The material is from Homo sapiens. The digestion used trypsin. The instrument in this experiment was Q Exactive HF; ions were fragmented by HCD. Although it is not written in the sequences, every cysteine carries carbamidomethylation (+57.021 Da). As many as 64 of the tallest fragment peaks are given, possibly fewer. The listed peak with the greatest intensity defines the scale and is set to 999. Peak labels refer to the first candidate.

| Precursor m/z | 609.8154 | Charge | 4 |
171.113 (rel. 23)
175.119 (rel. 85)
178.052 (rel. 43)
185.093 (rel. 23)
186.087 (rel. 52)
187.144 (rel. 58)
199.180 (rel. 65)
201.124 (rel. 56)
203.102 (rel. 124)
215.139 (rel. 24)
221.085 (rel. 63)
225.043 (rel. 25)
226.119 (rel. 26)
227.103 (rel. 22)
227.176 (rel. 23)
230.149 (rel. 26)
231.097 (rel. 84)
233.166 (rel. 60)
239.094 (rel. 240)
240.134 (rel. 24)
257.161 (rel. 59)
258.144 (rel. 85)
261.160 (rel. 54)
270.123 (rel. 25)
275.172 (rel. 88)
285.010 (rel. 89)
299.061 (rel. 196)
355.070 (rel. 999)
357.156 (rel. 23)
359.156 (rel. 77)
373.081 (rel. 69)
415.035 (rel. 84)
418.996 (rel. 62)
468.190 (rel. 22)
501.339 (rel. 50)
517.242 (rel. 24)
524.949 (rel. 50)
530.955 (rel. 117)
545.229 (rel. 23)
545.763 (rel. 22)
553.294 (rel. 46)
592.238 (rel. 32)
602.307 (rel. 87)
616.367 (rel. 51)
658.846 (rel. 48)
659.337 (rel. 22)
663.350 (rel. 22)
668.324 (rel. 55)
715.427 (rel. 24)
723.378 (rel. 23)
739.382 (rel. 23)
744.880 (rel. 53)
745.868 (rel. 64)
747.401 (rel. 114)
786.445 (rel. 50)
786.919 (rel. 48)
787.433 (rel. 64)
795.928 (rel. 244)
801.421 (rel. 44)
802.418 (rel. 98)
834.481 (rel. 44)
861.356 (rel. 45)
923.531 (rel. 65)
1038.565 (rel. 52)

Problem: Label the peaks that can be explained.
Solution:
| m/z | ion |
|---|---|
| 275.172 | y2+ |
| 501.339 | y4+ |
| 616.367 | y5+ |
| 923.531 | y8+ |
| 1038.565 | y9+ |
| 747.401 | y13++ |
| 795.928 | y14++ |
| 530.955 | y14+++ |
| 231.097 | b2+ |
| 359.156 | b3+ |
| 257.161 | y2-H2O+ |
| 258.144 | y2-NH3+ |
| 786.919 | y14-H2O++ |
| 203.102 | a2+ |
| 553.294 | int. PPETK |
| 668.324 | int. PPETKD |

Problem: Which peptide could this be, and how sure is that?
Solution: TEQWSTLPPETKDHAVDLIQK
ID confidence: very high

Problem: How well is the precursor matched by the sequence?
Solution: The m/z calculates to 609.8156, so the error is -0.3 ppm.

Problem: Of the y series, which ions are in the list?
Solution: y2, y4, y5, y8, y9, y13 and y14.

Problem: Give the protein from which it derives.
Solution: Complement C4-A (C4A, P0C0L4), residues 1031 to 1051; it is shared, with other genes numbering 1.

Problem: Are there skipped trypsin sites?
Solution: Count: 1. Location: after K12.